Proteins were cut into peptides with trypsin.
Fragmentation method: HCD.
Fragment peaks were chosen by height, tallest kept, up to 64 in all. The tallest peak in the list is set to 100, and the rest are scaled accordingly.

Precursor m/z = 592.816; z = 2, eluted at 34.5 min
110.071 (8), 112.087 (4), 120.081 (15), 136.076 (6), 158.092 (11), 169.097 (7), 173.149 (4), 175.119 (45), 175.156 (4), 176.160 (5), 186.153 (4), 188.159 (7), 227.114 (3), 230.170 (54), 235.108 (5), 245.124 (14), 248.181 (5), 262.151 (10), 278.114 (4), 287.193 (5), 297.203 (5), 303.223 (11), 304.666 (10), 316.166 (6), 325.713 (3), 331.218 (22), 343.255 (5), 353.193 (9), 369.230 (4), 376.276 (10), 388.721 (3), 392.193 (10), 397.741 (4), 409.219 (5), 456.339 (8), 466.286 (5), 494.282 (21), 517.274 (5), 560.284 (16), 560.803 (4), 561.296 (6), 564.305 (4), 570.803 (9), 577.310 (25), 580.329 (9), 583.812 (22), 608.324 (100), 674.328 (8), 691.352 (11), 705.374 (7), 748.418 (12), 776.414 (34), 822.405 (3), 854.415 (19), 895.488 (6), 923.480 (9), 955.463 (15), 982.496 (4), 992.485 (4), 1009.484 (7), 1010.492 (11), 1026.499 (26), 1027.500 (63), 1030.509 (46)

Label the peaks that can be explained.
imm R-NH3 at 112.087, imm F at 120.081, imm Y at 136.076, y(1)-NH3 at 158.092, internal-PA at 169.097, y(1) at 175.119, tag ion at 230.170, internal-FS at 235.108, y(2)-NH3 at 245.124, y(2) at 262.151, internal-YN at 278.114, a(1) at 303.223, internal-PAF at 316.166, b(1) at 331.218, y(3)-NH3 at 392.193, y(3) at 409.219, a(2) at 466.286, b(2) at 494.282, y(5)-NH3 at 560.284, y(5) at 577.310, a(3) at 580.329, precursor-H2O(2+) at 583.812, b(3) at 608.324, y(6)-NH3 at 674.328, y(6) at 691.352, b(4) at 705.374, a(5) at 748.418, b(5) at 776.414, y(7) at 854.415, a(6) at 895.488, b(6) at 923.480

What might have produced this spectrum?
  (tmt)-TYNPAFSR (0.99)